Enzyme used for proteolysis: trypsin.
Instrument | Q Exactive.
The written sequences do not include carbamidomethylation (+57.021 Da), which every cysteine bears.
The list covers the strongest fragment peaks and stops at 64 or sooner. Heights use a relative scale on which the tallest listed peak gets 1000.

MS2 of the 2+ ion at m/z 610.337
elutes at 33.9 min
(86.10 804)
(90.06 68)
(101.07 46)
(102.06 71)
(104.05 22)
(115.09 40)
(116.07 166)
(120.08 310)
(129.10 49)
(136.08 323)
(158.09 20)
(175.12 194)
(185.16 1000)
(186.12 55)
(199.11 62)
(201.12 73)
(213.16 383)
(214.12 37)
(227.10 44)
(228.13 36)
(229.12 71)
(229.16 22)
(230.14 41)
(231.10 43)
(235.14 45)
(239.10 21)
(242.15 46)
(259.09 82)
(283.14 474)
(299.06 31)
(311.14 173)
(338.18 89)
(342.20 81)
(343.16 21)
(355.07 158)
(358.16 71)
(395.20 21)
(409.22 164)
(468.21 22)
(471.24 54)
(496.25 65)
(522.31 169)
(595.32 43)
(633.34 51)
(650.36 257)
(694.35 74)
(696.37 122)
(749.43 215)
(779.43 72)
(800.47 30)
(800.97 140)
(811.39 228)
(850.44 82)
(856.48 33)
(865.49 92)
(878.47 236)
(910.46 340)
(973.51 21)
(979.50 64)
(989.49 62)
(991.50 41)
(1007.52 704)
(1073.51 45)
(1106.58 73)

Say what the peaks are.
* 86.10 = imm. L/I
* 101.07 = imm. Q
* 102.06 = imm. E
* 136.08 = imm. Y
* 158.09 = y1-NH3
* 175.12 = y1
* 185.16 = a2
* 201.12 = internal VE-CO
* 213.16 = b2
* 228.13 = internal VQ
* 229.12 = internal VE
* 231.10 = internal EE-CO
* 242.15 = internal QL
* 259.09 = internal EE
* 338.18 = y2
* 342.20 = b3
* 358.16 = internal VEE
* 409.22 = y3
* 471.24 = b4
* 522.31 = y4
* 633.34 = y5-NH3
* 650.36 = y5
* 749.43 = y6
* 878.47 = y7
* 1007.52 = y8
* 1106.58 = y9

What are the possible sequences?
#1 LVEEVQLAYR (99%)

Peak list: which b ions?
b2, b3 and b4.

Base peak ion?
The annotation at m/z 185.16 is a2, which stands for the first 2 residues (LV), charge 1+, minus CO.

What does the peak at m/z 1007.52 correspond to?
m/z 1007.52, ion y8, the last 8 residues (EEVQLAYR), charge 1+.

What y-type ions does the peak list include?
y1, y2, y3, y4, y5, y6, y7, y8 and y9.